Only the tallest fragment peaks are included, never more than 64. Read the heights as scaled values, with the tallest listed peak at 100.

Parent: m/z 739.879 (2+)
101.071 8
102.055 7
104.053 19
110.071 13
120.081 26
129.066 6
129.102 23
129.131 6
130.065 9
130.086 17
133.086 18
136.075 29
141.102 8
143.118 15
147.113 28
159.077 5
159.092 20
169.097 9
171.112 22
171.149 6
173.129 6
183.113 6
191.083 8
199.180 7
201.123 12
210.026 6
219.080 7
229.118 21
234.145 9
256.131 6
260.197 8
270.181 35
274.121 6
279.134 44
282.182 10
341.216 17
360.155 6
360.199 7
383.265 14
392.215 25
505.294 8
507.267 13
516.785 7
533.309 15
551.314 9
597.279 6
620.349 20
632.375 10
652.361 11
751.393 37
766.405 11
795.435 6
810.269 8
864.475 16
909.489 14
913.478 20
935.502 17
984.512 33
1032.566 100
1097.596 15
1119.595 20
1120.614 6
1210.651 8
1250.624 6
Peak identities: y4 (360.20) | y5 (507.27) | y6 (620.35) | y7 (751.39) | y8 (864.48) | y9 (935.50) | y10 (1032.57) | y10^2+ (516.79) | y11 (1119.60) | y12 (1250.62) | b2 (229.12) | b3 (360.16) | a2 (201.12) | internal SPA (256.13) | internal PAL (282.18) | imm M (104.05) | imm F (120.08)
Likeliest peptide: LDMSPALMLFGAGR
Probability correct: 99%
Modifications: none
Formula: C65H107N17O18S2
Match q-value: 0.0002
Observed mass: 1477.743 Da
Stretches of unproven order: L1-D2, G11-R14

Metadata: Digestion enzyme: trypsin. Note that fragments of known charge are reported as if singly charged.